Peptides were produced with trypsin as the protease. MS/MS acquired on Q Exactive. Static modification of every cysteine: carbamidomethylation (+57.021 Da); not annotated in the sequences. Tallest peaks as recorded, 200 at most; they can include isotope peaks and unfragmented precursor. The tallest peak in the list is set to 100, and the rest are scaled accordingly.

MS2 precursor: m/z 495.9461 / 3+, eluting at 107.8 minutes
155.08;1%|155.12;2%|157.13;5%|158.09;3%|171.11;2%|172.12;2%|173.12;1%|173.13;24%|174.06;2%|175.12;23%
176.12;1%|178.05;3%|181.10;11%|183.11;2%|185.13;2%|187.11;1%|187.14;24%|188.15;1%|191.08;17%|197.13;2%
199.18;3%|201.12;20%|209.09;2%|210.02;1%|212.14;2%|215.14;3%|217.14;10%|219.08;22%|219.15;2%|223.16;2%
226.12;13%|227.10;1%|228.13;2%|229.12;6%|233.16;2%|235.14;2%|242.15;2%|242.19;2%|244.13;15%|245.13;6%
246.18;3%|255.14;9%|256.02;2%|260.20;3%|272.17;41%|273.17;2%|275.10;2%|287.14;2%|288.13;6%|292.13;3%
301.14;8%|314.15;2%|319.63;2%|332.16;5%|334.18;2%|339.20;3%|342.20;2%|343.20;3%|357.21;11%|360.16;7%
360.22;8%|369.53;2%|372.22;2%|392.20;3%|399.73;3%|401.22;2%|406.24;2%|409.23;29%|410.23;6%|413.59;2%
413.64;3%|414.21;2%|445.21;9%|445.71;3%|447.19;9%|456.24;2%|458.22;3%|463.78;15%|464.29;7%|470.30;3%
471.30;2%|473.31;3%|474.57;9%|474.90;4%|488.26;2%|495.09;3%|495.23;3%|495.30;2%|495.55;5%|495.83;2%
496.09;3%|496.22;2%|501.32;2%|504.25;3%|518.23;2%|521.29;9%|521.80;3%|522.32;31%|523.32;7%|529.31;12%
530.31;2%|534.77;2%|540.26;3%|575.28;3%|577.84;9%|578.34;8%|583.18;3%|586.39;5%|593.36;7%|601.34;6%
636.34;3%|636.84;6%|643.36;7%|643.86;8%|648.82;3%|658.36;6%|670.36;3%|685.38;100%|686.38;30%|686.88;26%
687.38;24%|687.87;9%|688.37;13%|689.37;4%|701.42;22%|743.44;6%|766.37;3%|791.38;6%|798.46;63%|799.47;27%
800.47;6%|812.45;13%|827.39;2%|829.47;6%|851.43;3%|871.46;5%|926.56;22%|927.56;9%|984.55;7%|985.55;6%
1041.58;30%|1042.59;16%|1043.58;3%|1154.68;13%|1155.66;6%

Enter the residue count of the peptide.
Its length is 12 residues.

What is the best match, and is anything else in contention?
ISMLDKIYIHPR (confident, 99%)

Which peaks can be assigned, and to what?
685.38 y5; 798.46 y6; 272.17 y2; 522.32 y4; 686.38 y5 isotope; 1041.58 y8; 409.23 y3; 799.47 y6 isotope; 687.38 y5 2nd isotope; 173.13 a2; 175.12 y1; 219.08 int SM; 926.56 y7; 201.12 b2; 191.08 int SM-CO; 1042.59 y8 isotope; 244.13 int DK; 463.78 y7²⁺; 688.37 b6; 1154.68 y9; 357.21 int LDK; 217.14 int ML-CO; 927.56 y7 isotope; 521.29 y8²⁺; 577.84 y9²⁺; 447.19 int SMLD; 255.14 y2-NH3; 643.86 y10²⁺ isotope; 578.34 y9²⁺ isotope; 643.36 y10²⁺; 360.16 int MLD; 464.29 y7²⁺ isotope; 523.32 y4 isotope; 229.12 int LD; 410.23 y3 isotope; 800.47 y6 2nd isotope; 245.13 int ML; 332.16 b3; 689.37 b6 isotope; 470.30 int LDKI; 158.09 y1-NH3; 343.20 y5²⁺; 670.36 b6-H2O; 1043.58 y8 2nd isotope; 392.20 y3-NH3; 521.80 y8²⁺ isotope; 314.15 b3-H2O; 183.11 b2-H2O; 273.17 y2 isotope; 488.26 int MLDK; 471.30 int LDKI isotope; 414.21 int YIH; 242.19 int KI; 176.12 y1 isotope

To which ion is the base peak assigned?
Identity of m/z 685.38: y5 - the last 5 residues (YIHPR), charge 1+.

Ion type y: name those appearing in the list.
y1, y2, y3, y4, y5, y6, y7, y8, y9 and y10.

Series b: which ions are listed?
b2, b3 and b6.